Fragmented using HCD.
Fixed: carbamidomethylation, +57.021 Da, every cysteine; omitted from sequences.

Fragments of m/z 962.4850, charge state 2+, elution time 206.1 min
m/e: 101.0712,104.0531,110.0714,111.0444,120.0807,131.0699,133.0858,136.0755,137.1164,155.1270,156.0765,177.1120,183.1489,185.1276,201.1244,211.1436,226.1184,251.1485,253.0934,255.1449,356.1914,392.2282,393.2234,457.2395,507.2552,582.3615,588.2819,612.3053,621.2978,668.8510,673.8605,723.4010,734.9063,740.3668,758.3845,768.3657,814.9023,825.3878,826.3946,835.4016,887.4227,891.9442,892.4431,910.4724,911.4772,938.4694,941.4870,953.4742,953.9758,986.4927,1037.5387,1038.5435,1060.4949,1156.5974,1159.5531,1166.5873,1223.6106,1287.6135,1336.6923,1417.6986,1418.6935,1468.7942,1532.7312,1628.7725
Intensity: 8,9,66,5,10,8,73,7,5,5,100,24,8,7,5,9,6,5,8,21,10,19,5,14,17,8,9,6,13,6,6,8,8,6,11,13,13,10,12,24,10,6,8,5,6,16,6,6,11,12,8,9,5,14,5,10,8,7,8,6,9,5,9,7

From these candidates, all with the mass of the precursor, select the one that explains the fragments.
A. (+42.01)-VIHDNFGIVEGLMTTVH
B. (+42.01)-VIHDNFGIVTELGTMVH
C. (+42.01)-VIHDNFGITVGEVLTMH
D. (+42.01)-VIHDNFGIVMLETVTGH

(+42.01)-VIHDNFGIVEGLMTTVH, candidate A.

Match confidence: 99%
Peak identities: 104.05 = immonium M; 110.07 = immonium H; 120.08 = immonium F; 156.08 = y(1)+; 201.12 = TV internal; 251.15 = IH internal; 253.09 = HD internal; 255.14 = y(2)+; 356.19 = y(3)+; 392.23 = b(3)+; 457.24 = y(4)+; 507.26 = b(4)+; 588.28 = y(5)+; 612.31 = b(11)++; 621.30 = b(5)+; 668.85 = b(12)++; 740.37 = y(7)-H2O+; 758.38 = y(7)+; 768.37 = b(6)+; 825.39 = b(7)+; 887.42 = y(8)+; 891.94 = y(16)++; 892.44 = y(16)++ isotope; 910.47 = a(8)+; 911.48 = a(8)+ isotope; 938.47 = b(8)+; 953.47 = p-H2O++; 953.98 = p-NH3++; 986.49 = y(9)+; 1037.54 = b(9)+; 1038.54 = b(9)+ isotope; 1156.60 = y(11)+; 1166.59 = b(10)+; 1223.61 = b(11)+; 1336.69 = b(12)+; 1417.70 = y(13)+; 1418.69 = y(13)+ isotope; 1532.73 = y(14)+